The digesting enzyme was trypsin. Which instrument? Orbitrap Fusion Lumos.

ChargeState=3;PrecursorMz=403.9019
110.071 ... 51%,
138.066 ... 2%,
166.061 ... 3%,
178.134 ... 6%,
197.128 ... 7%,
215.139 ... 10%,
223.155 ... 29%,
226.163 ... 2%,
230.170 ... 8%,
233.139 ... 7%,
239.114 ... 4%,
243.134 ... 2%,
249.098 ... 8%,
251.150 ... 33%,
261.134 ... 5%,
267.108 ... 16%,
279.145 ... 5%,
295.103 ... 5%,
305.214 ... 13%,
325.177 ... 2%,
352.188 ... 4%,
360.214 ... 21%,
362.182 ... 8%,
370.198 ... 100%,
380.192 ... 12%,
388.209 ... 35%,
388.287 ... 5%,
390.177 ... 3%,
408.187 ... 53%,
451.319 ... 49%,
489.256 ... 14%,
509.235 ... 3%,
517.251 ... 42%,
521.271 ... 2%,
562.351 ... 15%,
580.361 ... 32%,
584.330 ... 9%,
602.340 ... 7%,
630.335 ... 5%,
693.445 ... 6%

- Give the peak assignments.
  b3-H2O (370.20) | immonium H (110.07) | y1 (451.32) | b4 (517.25) | b3 (388.21) | b2 (251.15) | y2 (580.36) | a2 (223.16) | a3 (360.21) | internal-HE (267.11) | y2-H2O (562.35) | a4 (489.26) | intact tag (305.21) | b6++ (380.19) | internal-EL-CO (215.14) | internal-HE-H2O (249.10) | a5 (602.34) | b2-H2O (233.14) | y3 (693.45) | b5 (630.34) | internal-HE-CO (239.11) | internal-HELE (509.24) | y1++ (226.16) | internal-EL (243.13)

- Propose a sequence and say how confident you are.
  1. HIHELEK(tmtpro) (prob. 98%)

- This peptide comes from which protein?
  Myosin-4 (Myh4, Q5SX39), residues 1526 to 1532 (other genes whose proteins hold it: 1).

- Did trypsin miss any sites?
  Count: 0.